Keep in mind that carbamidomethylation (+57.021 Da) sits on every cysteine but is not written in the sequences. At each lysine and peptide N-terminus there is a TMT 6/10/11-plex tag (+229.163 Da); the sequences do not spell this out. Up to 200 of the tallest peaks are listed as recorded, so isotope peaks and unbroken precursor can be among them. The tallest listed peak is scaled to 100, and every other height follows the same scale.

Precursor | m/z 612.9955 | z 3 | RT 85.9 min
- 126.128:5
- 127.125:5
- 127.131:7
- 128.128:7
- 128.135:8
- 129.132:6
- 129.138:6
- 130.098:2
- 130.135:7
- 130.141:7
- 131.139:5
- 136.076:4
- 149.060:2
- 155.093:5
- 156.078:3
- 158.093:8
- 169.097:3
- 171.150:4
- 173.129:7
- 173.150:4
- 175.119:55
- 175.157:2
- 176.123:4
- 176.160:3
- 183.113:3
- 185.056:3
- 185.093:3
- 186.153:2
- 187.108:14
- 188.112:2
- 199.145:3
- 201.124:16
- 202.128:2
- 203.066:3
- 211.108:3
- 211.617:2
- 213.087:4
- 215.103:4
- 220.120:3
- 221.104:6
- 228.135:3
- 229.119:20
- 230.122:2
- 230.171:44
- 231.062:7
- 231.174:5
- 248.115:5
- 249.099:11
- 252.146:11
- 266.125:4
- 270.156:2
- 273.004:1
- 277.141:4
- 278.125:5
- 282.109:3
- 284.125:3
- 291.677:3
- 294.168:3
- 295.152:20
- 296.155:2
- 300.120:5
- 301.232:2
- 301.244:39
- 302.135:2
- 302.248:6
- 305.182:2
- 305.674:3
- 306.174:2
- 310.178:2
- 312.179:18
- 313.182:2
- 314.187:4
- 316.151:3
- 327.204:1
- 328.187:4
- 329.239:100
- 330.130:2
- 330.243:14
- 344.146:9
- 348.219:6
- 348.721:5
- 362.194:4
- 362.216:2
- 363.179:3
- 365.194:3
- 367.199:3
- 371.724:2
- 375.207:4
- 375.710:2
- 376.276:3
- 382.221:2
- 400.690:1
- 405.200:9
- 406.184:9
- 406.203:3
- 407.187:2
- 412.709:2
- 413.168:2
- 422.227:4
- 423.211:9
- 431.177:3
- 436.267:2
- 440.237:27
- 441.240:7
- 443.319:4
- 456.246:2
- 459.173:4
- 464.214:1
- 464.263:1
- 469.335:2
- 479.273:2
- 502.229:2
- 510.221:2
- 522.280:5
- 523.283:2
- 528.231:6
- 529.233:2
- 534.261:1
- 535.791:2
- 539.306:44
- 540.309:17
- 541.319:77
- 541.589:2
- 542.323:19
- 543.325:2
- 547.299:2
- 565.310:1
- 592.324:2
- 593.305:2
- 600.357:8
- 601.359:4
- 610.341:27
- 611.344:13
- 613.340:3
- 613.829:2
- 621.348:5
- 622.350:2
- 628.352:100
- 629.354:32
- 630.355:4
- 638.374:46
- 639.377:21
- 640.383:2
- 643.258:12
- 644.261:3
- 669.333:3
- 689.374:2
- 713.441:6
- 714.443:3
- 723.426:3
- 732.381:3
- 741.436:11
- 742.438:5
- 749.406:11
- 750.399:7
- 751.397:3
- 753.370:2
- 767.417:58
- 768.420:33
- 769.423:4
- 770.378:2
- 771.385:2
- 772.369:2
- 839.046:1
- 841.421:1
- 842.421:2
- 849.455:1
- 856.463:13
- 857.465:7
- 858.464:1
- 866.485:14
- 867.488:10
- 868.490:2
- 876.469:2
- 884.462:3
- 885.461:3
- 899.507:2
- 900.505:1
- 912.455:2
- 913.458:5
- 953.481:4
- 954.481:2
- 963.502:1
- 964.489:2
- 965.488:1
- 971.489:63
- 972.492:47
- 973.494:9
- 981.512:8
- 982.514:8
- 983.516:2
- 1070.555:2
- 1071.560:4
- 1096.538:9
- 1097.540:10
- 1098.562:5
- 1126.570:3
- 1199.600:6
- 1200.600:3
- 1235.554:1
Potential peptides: {"VPDSLDDVEVVQHR": "confident, 99%"}
Elemental formula: C76[13C]4H130N21[15N]O27; Intensity explained: 85%; Bond coverage: 12 of 13; Protein match: Spectrin beta chain (Sptbn4, Q8VIE5); Position in protein: 905-918; Precursor neutral mass: 1835.965 Da; Residues the ladder does not order: P2-D3
Peak identities: 628.352 (b4+) | 329.239 (b1+) | 541.319 (b3+) | 971.489 (b7+) | 767.417 (y6+) | 175.119 (y1+) | 972.492 (b7+ isotope) | 638.374 (y5+) | 230.171 (intact tag) | 539.306 (y4+) | 301.244 (a1+) | 768.420 (y6+ isotope) | 629.354 (b4+ isotope) | 440.237 (y3+) | 610.341 (b4-H2O+) | 639.377 (y5+ isotope) | 295.152 (y2-NH3+) | 229.119 (int. LD) | 542.323 (b3+ isotope) | 312.179 (y2+) | 540.309 (y4+ isotope) | 201.124 (int. SL) | 866.485 (y7+) | 187.108 (int. DV-CO) | 330.243 (b1+ isotope) | 856.463 (b6+) | 611.344 (b4-H2O+ isotope) | 643.258 (int. PDSLDD) | 741.436 (b5+) | 749.406 (y6-H2O+) | 867.488 (y7+ isotope) | 1097.540 (y9+ isotope) | 344.146 (int. LDD) | 973.494 (b7+ 2nd isotope) | 423.211 (y3-NH3+) | 1096.538 (y9+) | 600.357 (a4+) | 982.514 (y8+ isotope) | 981.512 (y8+) | 128.135 (reporter) | 158.093 (y1-NH3+) | 128.128 (reporter) | 130.135 (reporter) | 441.240 (y3+ isotope) | 130.141 (reporter) | 173.129 (int. SL-CO) | 857.465 (b6+ isotope) | 127.131 (reporter) | 231.062 (int. DD) | 1199.600 (b9+) | 129.138 (reporter) | 713.441 (a5+) | 528.231 (int. PDSLD) | 129.132 (reporter) | 302.248 (a1+ isotope) | 621.348 (y5-NH3+) | 742.438 (b5+ isotope) | 300.120 (int. PDS) | 522.280 (y4-NH3+) | 131.139 (reporter) | 126.128 (reporter) | 231.174 (intact tag isotope) | 127.125 (reporter) | 769.423 (y6+ 2nd isotope) | 213.087 (int. PD) | 266.125 (int. QH) | 171.150 (int. VV-CO) | 601.359 (a4+ isotope) | 328.187 (int. VEV) | 176.123 (y1+ isotope) | 459.173 (int. DDVE) | 630.355 (b4+ 2nd isotope) | 375.207 (y6-H2O++) | 215.103 (int. DV) | 422.227 (y3-H2O+) | 953.481 (b7-H2O+) | 183.113 (int. SL-H2O) | 1200.600 (b9+ isotope) | 316.151 (int. DSL) | 185.093 (int. PD-CO) | 282.109 (int. PDS-H2O) | 714.443 (a5+ isotope) | 644.261 (int. PDSLDD isotope) | 431.177 (int. DSLD) | 203.066 (int. DS) | 199.145 (int. VV) | 365.194 (int. VQH) | 228.135 (int. VQ) | 185.056 (int. DS-H2O) | 723.426 (b5-H2O+) | 294.168 (y2-H2O+) | 330.130 (int. DDV) | 313.182 (y2+ isotope) | 230.122 (int. LD isotope) | 202.128 (int. SL isotope) | 1070.555 (b8+) | 310.178 (int. VEV-H2O) | 523.283 (y4-NH3+ isotope) | 543.325 (b3+ 2nd isotope) | 640.383 (y5+ 2nd isotope) | 270.156 (y4++) | 622.350 (y5-NH3+ isotope) | 954.481 (b7-H2O+ isotope) | 964.489 (y8-NH3+) | 296.155 (y2-NH3+ isotope) | 375.710 (y6-H2O++ isotope) | 868.490 (y7+ 2nd isotope) | 529.233 (int. PDSLD isotope) | 188.112 (int. DV-CO isotope) | 983.516 (y8+ 2nd isotope) | 456.246 (int. EVVQ) | 963.502 (y8-H2O+) | 327.204 (int. VVQ) | 965.488 (y8-NH3+ isotope) | 858.464 (b6+ 2nd isotope) | 849.455 (y7-NH3+) | 464.263 (int. VVQH)

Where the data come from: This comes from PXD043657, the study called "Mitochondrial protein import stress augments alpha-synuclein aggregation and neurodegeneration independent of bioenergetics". Species of origin: Mus musculus. Recorded for this sample: material: spinal cord, Triton X-100 insoluble fraction; extract: 0.5% Triton X-100 insoluble fraction. Enzymatic digestion was performed using trypsin. Instrument of acquisition: Orbitrap Fusion Lumos.